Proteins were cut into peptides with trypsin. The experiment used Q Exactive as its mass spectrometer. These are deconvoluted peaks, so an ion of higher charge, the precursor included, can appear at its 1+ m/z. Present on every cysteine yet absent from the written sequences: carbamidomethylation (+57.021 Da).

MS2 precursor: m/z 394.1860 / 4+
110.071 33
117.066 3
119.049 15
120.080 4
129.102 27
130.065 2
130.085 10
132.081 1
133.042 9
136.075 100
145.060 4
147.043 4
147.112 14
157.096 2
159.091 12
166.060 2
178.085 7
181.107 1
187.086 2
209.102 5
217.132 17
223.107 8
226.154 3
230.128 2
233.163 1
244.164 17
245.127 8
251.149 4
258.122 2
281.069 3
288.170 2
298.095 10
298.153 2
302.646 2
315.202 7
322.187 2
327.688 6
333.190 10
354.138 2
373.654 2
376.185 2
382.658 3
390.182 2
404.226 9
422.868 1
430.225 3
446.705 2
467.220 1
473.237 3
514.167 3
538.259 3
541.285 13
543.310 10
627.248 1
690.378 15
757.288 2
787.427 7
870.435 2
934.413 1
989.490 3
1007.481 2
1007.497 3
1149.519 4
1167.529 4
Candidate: YSGVCHTDLHAWK
Estimated confidence: confident
Modifications: only the fixed ones; Molecular formula: C70H100N20O20S; Calculated monoisotopic mass: 1572.7143 Da; Mass error: +0.3 ppm; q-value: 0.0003; Measured neutral mass: 1572.715 Da
Explained peaks:
110.071 33 imm H
117.066 3 internal-SG-CO
119.049 15 ?
120.080 4 ?
129.102 27 y(1)-H2O
130.065 2 ?
130.085 10 y(1)-NH3
132.081 1 ?
133.042 9 imm C(cam)
136.075 100 imm Y
145.060 4 internal-SG
147.043 4 ?
147.112 14 y(1)
157.096 2 internal-GV
159.091 12 imm W
166.060 2 ?
178.085 7 ?
181.107 1 internal-HA-CO
187.086 2 ?
209.102 5 internal-HA
217.132 17 ?
223.107 8 a(2)
226.154 3 ?
230.128 2 internal-AW-CO
233.163 1 ?
244.164 17 ?
245.127 8 ?
251.149 4 internal-LH
258.122 2 internal-AW
281.069 3 ?
288.170 2 ?
298.095 10 internal-CH
298.153 2 ?
302.646 2 ?
315.202 7 ?
322.187 2 internal-LHA
327.688 6 y(5)++
333.190 10 y(2)
354.138 2 internal-HTD
373.654 2 ?
376.185 2 ?
382.658 3 ?
390.182 2 ?
404.226 9 y(3)
422.868 1 y(10)+++
430.225 3 ?
446.705 2 ?
467.220 1 internal-HTDL
473.237 3 ?
514.167 3 internal-CHTD
538.259 3 ?
541.285 13 y(4)
543.310 10 ?
627.248 1 ?
690.378 15 ?
757.288 2 ?
787.427 7 ?
870.435 2 y(7)
934.413 1 ?
989.490 3 y(8)-H2O
1007.481 2 ?
1007.497 3 y(8)
1149.519 4 y(9)-H2O
1167.529 4 y(9)